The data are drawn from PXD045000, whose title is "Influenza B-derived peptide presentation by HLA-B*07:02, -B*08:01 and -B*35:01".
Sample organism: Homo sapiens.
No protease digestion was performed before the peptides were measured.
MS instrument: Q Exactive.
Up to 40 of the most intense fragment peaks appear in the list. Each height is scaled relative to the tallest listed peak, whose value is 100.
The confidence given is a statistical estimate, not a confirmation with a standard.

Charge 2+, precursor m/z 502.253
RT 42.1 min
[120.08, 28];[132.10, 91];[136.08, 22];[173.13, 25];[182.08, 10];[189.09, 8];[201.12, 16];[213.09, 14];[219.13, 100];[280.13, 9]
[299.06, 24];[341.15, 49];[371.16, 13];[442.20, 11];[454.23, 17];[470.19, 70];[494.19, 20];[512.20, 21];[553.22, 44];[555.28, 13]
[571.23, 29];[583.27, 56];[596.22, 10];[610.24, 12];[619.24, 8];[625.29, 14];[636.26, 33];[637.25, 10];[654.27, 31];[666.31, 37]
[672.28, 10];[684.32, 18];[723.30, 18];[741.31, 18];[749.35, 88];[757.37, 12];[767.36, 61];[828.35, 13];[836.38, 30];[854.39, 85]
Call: IPDQETTSL
P(correct): 98%
Modified residues: none; Monoisotopic mass: 1002.4870 Da; Intensity explained: 55%; From protein: Histone-lysine N-methyltransferase 2A (KMT2A, Q03164); Protein positions: 3569-3577; Precursor neutral mass: 1002.491 Da
Fragment matches:
m/z 132.10: y1
m/z 189.09: internal TS
m/z 201.12: y2-H2O
m/z 213.09: internal PD
m/z 219.13: y2
m/z 341.15: internal PDQ
m/z 454.23: b4
m/z 470.19: internal PDQE
m/z 555.28: a5
m/z 571.23: internal PDQET
m/z 583.27: b5
m/z 666.31: b6-H2O
m/z 684.32: b6
m/z 767.36: b7-H2O
m/z 854.39: b8-H2O